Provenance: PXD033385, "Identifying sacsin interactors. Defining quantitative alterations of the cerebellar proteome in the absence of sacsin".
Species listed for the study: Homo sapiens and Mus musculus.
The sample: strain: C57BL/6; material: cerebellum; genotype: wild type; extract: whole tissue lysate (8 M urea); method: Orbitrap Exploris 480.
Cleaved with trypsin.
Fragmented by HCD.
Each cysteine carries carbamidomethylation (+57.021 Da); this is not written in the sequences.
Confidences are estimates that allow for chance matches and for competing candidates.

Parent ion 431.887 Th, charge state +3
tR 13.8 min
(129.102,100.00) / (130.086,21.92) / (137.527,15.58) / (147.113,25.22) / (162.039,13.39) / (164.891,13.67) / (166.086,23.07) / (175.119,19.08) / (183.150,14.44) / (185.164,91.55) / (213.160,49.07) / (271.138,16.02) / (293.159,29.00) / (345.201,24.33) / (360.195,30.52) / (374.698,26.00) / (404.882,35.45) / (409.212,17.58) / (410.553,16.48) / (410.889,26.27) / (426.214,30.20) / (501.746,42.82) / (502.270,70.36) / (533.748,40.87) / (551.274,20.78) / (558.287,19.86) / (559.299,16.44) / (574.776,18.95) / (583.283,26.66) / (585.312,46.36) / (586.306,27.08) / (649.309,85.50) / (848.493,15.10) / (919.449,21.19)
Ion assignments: y1 +K = 147.113, y6 2+ = 345.201, y8 +DD = 919.449, y9 2+ +M[Oxidation] = 533.748, y10 2+ +V = 583.283, y1-H2O = 129.102, y1-NH3 = 130.086, y9-CH4SO 2+ = 501.746, y10-NH3 2+ = 574.776, prec-CH4SO 3+ = 410.553, prec-NH3 3+ = 426.214
Suggested sequence: KVM[Oxidation]DDLDRASK
How sure: near certain
PTMs: oxidation on M3
Monoisotopic mass: 1292.6395 Da
Intensity explained: 34%
Bonds covered: 5 of 10
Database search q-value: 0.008
Observed mass: 1292.639 Da
Stretches of unproven order: L6-S10